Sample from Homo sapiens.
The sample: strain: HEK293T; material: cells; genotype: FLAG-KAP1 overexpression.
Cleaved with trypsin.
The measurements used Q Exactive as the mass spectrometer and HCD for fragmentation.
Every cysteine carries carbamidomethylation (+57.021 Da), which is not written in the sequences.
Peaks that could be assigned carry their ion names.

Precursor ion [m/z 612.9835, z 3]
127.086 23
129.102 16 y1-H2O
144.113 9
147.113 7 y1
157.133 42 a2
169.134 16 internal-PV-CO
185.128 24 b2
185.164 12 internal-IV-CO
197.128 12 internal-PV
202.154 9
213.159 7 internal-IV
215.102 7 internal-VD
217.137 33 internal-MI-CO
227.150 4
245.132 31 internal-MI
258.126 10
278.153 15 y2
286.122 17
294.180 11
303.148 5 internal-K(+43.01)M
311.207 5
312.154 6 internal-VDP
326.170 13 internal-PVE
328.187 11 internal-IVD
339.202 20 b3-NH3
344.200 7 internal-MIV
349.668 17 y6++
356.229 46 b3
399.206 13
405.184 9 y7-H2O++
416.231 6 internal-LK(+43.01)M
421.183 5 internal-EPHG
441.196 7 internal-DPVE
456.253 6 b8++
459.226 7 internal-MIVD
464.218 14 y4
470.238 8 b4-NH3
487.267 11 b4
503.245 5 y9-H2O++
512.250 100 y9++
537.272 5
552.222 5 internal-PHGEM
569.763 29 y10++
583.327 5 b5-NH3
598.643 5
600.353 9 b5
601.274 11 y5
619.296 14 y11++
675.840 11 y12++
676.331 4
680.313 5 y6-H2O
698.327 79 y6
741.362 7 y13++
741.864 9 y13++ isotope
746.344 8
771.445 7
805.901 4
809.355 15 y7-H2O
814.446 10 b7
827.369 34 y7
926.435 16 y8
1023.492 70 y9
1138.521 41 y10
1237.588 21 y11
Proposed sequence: ALK(+43.01)MIVDPVEPHGEMK
Est. probability: 0.85
Other contenders: (+43.01)-ALKMIVDPVEPHGEMK - 0.05
Modifications: carbamylation on K3
Share of listed intensity explained: 87%
Backbone bonds with an ion: 13 of 15